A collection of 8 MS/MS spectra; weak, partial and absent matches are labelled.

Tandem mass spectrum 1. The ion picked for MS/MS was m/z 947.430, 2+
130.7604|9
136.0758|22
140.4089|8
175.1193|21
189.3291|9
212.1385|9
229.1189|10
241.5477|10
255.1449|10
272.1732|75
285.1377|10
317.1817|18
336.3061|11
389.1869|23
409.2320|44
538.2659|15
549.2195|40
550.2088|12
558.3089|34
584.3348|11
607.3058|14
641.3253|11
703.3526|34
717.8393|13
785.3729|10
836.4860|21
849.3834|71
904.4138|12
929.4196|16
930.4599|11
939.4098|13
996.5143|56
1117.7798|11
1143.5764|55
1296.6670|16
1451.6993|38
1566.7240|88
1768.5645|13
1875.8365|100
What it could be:
#1 YYN(+0.98)GNHFC(+57.02)GGTLVHPR via the M+1 peak [90%]
Protein's organism: Nematostella vectensis
Explained peaks: 136.0758: imm. Y, 175.1193: y1, 255.1449: y2-NH3, 272.1732: y2, 285.1377: int HF, 409.2320: y3, 717.8393: y13-NH3^2+, 836.4860: y8, 996.5143: y9, 1143.5764: y10, 1451.6993: y13, 1566.7240: y14

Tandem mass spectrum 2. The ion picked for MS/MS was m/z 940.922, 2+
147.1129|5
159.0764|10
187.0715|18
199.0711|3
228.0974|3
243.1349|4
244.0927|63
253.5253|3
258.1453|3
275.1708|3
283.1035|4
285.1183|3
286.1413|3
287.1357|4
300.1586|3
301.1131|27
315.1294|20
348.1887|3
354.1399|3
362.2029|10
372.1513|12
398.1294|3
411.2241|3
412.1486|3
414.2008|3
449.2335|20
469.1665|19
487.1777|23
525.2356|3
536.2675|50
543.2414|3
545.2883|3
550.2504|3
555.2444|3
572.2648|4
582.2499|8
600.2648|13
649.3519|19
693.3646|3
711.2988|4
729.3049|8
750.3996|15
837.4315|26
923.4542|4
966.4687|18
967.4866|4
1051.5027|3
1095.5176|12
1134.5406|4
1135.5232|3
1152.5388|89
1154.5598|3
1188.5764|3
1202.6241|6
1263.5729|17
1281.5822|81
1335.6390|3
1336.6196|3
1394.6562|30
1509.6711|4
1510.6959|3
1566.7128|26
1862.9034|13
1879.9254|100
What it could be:
#1 QDENLETSSSLVNEC(+57.02)R [75%]
#2 something else [25%]
Explained peaks: 243.1349: int LE, 244.0927: b2, 469.1665: b4-H2O, 487.1777: b4, 572.2648: a5, 582.2499: b5-H2O, 600.2648: b5, 711.2988: b6-H2O, 729.3049: b6, 1051.5027: y9, 1134.5406: y10-H2O, 1135.5232: y10-NH3, 1152.5388: y10, 1263.5729: y11-H2O, 1281.5822: y11, 1394.6562: y12

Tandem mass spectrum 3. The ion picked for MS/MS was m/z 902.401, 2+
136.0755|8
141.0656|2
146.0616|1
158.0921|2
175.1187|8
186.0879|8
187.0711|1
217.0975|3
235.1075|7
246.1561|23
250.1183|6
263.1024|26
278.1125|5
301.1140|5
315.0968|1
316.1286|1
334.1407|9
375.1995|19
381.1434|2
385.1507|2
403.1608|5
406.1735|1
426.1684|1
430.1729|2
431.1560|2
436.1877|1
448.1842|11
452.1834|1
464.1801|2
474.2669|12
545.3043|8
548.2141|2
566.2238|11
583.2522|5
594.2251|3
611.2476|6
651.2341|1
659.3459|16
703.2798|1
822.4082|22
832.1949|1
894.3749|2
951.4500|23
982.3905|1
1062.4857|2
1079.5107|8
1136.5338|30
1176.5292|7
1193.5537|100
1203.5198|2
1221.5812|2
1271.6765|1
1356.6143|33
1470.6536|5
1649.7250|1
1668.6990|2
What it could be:
#1 FDANYGGQEYNAVEAR [99%]
Protein's organism: Nematostella vectensis
Explained peaks: 136.0755: imm. Y, 158.0921: y1-NH3, 175.1187: y1, 186.0879: int AN, 187.0711: int DA, 235.1075: a2, 246.1561: y2, 250.1183: int NY-CO, 263.1024: b2, 278.1125: int NY, 301.1140: int DAN, 316.1286: b3-H2O, 334.1407: b3, 375.1995: y3, 406.1735: int ANYG, 430.1729: b4-H2O, 431.1560: b4-NH3, 448.1842: b4, 464.1801: int DANY, 474.2669: y4, 545.3043: y5, 583.2522: a5, 594.2251: b5-NH3, 611.2476: b5, 651.2341: b6-NH3, 659.3459: y6, 822.4082: y7, 951.4500: y8, 982.3905: b9, 1062.4857: y9-NH3, 1079.5107: y9, 1136.5338: y10, 1176.5292: y11-NH3, 1193.5537: y11, 1356.6143: y12, 1470.6536: y13

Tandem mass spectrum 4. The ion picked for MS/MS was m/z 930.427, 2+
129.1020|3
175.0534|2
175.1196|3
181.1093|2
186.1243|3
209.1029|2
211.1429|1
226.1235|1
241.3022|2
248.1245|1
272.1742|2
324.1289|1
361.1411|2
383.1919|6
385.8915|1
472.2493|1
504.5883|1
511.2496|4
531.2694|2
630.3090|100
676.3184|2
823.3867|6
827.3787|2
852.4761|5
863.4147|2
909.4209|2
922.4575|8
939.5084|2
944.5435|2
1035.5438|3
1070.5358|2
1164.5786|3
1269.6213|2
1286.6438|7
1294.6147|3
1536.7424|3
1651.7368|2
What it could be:
#1 AHDSYFYLGFQPQMR [80%]
#2 something else [20%]
Explained peaks: 175.1196: y1, 181.1093: a2, 209.1029: b2, 324.1289: b3, 531.2694: y4, 863.4147: y7, 1269.6213: y10-NH3, 1286.6438: y10, 1536.7424: y12, 1651.7368: y13

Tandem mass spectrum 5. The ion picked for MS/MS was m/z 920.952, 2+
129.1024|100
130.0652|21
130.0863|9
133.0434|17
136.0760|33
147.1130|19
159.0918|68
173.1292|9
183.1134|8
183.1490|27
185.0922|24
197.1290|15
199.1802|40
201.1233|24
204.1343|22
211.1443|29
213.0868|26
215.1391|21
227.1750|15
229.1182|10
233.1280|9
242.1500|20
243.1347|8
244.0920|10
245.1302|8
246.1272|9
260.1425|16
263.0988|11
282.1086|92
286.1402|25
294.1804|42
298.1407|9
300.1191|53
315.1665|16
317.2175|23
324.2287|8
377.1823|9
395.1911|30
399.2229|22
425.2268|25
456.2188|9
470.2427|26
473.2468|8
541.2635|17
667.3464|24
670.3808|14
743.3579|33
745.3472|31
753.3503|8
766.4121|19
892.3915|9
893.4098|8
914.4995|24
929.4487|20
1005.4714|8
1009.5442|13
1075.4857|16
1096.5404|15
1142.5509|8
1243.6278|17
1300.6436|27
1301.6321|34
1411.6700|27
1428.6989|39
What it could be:
#1 DPSIQGFC(+57.02)GIVEIMKF [99%]
Protein's organism: Nematostella vectensis
Explained peaks: 133.0434: imm. C(cam), 185.0922: a2, 213.0868: b2, 282.1086: b3-H2O, 294.1804: y2, 300.1191: b3, 395.1911: b4-H2O, 399.2229: int GIVE, 425.2268: y3, 541.2635: b5, 667.3464: y5, 745.3472: b7, 766.4121: y6, 1075.4857: b10, 1096.5404: y9, 1243.6278: y10, 1300.6436: y11, 1411.6700: y12-NH3, 1428.6989: y12

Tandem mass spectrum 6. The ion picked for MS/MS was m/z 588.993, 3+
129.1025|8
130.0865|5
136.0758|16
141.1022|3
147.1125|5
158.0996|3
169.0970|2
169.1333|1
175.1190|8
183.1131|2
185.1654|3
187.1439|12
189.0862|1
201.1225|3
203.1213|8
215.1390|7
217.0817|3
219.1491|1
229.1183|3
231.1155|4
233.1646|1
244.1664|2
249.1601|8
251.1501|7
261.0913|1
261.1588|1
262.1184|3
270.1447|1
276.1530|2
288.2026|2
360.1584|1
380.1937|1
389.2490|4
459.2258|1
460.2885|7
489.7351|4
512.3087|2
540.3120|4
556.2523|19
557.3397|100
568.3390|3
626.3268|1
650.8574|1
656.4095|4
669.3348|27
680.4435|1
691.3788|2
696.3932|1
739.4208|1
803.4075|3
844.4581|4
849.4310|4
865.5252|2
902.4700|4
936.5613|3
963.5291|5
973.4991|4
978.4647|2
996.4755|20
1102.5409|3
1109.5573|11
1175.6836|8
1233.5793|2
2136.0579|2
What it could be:
#1 (+43.01)-DFLHLPTEIVPATLR [85%]
#2 something else [15%]
Protein's organism: Nematostella vectensis
Explained peaks: 141.1022: int PA-CO, 169.0970: int PA, 175.1190: y1, 187.1439: int TL-CO, 215.1390: int TL, 233.1646: int FL-CO, 251.1501: int LH, 261.1588: int FL, 270.1447: int PAT, 288.2026: y2, 389.2490: y3, 460.2885: y4, 489.7351: b8-H2O^2+, 540.3120: y5-NH3, 556.2523: b4, 557.3397: y5, 656.4095: y6, 669.3348: b5, 849.4310: b7-H2O, 978.4647: b8-H2O, 996.4755: b8, 1109.5573: b9

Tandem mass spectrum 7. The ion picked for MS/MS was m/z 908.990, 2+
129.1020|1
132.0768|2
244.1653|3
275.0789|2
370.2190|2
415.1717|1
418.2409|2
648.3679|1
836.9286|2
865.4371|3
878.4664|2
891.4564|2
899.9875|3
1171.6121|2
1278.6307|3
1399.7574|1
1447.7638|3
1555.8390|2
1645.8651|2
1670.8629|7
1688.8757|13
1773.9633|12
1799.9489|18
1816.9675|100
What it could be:
#1 (+43.01)-VARPLPVYIMTDRDK [35%]
#2 something else [65%]
Explained peaks: 129.1020: y1-H2O, 370.2190: b3, 418.2409: y3, 899.9875: parent-H2O^2+, 1447.7638: y12, 1555.8390: b13, 1670.8629: b14, 1816.9675: parent

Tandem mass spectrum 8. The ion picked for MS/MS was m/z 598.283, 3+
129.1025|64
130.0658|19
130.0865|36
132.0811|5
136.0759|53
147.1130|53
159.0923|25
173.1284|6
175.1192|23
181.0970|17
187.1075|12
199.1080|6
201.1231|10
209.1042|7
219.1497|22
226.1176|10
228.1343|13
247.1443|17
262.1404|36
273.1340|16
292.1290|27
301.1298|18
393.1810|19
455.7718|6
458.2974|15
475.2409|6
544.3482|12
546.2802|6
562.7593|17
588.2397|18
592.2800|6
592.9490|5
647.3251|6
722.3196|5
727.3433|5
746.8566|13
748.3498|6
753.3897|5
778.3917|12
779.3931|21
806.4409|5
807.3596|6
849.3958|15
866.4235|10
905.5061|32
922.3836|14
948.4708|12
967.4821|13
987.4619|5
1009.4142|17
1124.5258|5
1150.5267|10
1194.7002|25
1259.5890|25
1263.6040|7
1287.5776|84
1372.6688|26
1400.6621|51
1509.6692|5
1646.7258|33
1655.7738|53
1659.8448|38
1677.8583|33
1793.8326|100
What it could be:
#1 HYN(-17.03)GGVLRDEYIMDK [65%]
#2 something else [35%]
Explained peaks: 129.1025: y1-H2O, 130.0865: y1-NH3, 136.0759: imm. Y, 147.1130: y1, 262.1404: y2, 273.1340: a2, 301.1298: b2, 393.1810: y3, 562.7593: b10^2+, 592.2800: parent-H2O^3+, 746.8566: y13^2+, 1259.5890: a11, 1287.5776: b11, 1372.6688: a12, 1400.6621: b12, 1646.7258: b14, 1655.7738: y14

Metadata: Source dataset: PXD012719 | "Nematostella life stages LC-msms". Source organism: Nematostella vectensis. Proteolytic enzyme: trypsin. Recorded on Q Exactive. These are deconvoluted peaks, so an ion of higher charge, the precursor included, can appear at its 1+ m/z.